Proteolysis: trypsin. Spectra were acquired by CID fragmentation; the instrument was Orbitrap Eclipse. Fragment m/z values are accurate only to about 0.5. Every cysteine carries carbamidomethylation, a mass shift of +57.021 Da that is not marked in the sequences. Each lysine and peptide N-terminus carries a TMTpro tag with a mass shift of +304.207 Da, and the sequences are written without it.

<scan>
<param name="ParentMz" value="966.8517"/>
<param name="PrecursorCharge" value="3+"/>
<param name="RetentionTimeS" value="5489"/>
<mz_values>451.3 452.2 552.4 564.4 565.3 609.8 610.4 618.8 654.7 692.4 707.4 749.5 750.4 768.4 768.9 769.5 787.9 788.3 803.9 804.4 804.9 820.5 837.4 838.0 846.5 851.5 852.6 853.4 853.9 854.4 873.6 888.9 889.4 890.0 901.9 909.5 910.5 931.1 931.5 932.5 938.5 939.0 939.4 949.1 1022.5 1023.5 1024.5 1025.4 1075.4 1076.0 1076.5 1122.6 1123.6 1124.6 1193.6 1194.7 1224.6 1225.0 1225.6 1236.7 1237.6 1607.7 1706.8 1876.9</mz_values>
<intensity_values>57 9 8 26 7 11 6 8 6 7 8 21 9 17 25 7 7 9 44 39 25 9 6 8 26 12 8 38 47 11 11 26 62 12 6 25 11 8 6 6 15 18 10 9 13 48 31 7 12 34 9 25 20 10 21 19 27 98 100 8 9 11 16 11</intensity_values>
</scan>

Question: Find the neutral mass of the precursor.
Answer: Multiplying (m/z − 1.00728) by 3 gives a neutral mass of 2897.533 Da.

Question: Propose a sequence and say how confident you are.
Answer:
1) SGETEDVTIADLAVAVNCGQIK, confident

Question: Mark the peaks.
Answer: 1225.6 [y20^2+] | 1225.0 [b21^2+] | 889.4 [b15^2+] | 451.3 [y1] | 1023.5 [y6] | 853.9 [b14^2+] | 803.9 [b13^2+] | 1024.5 [y6 M+1] | 564.4 [y2] | 909.5 [y5] | 1122.6 [y7] | 1193.6 [y8] | 749.5 [y4] | 1194.7 [y8 M+1] | 768.4 [b12^2+] | 938.5 [b16^2+] | 1022.5 [b7] | 1075.4 [b18^2+] | 1876.9 [y15] | 910.5 [y5 M+1] | 750.4 [y4 M+1] | 452.2 [y1 M+1] | 1236.7 [b9] | 618.8 [b9^2+] | 692.4 [y3] | 565.3 [y2 M+1]

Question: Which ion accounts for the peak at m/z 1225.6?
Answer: Assignment for m/z 1225.6: y20^2+, i.e. the last 20 residues (ETEDVTIADLAVAVNCGQIK), charge 2+.

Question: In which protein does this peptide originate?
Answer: Enolase (eno, A0A291Q9C5), residues 365 to 386.

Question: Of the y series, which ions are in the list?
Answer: y1, y2, y3, y4, y5, y6, y7, y8, y15 and y20.